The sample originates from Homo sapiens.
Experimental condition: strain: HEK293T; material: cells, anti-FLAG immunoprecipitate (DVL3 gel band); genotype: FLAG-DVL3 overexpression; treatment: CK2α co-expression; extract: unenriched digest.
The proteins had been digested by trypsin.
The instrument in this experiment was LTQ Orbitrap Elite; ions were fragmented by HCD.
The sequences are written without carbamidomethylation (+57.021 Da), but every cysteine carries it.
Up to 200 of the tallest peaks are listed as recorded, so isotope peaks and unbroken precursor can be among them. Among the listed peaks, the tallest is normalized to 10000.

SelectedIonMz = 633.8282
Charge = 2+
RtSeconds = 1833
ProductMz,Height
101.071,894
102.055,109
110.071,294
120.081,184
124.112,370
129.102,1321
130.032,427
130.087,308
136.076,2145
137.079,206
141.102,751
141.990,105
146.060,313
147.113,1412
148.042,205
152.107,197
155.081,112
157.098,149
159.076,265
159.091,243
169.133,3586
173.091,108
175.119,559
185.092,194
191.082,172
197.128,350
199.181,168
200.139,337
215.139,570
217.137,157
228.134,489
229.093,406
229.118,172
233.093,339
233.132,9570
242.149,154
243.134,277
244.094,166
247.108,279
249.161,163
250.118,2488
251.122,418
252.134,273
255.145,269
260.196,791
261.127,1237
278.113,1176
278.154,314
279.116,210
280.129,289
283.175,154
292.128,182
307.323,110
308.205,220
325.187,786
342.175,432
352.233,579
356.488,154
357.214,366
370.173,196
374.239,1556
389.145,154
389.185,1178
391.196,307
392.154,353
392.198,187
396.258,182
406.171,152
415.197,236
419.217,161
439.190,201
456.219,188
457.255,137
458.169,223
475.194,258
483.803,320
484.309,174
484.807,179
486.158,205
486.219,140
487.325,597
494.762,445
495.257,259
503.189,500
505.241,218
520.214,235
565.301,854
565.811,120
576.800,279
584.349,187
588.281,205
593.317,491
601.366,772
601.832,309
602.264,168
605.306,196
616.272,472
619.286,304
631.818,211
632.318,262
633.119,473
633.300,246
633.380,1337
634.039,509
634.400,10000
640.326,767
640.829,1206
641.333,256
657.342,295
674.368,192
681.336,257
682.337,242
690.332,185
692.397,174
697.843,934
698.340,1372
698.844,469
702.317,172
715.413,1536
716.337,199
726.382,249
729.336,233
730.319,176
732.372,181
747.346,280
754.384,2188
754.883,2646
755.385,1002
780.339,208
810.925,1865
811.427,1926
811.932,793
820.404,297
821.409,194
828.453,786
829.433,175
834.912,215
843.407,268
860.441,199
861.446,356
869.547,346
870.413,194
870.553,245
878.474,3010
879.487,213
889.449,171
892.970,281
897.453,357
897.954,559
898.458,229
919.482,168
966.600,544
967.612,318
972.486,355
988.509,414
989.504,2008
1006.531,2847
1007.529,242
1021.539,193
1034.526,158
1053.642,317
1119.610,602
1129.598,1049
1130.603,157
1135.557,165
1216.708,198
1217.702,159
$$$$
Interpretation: M(ox)IQYNNLNLK [secure, 99%]
Molecular formula: C55H91N15O17S; Monoisotopic mass: 1265.6438 Da; Share of listed intensity explained: 41%; Bond coverage: 9 of 9; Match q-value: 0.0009; Species: Homo sapiens; Precursor neutral mass: 1265.642 Da; Cleavage: one end was not made by the enzyme; Residues the ladder does not order: none
Fragment matches: 101.071 (imm Q) | 129.102 (y1-H2O) | 130.087 (y1-NH3) | 136.076 (imm Y) | 137.079 (imm Y isotope) | 147.113 (y1) | 197.128 (b2-CH4SO) | 200.139 (NL-CO internal) | 228.134 (NL internal) | 229.093 (NN internal) | 233.132 (a2) | 242.149 (IQ internal) | 250.118 (YN-CO internal) | 251.122 (YN-CO internal isotope) | 260.196 (y2) | 261.127 (b2) | 278.113 (YN internal) | 279.116 (YN internal isotope) | 292.128 (QY internal) | 325.187 (b3-CH4SO) | 342.175 (NNL internal) | 357.214 (y3-NH3) | 374.239 (y3) | 389.185 (b3) | 392.154 (YNN internal) | 406.171 (QYN internal) | 456.219 (NNLN internal) | 487.325 (y4) | 495.257 (y8-NH3++) | 505.241 (YNNL internal) | 520.214 (QYNN internal) | 601.366 (y5) | 601.832 (parent-CH4SO++) | 715.413 (y6) | 716.337 (b6-CH4SO) | 780.339 (b6) | 861.446 (y7-NH3) | 878.474 (y7) | 989.504 (y8-NH3) | 1006.531 (y8) | 1007.529 (y8 isotope) | 1119.610 (y9)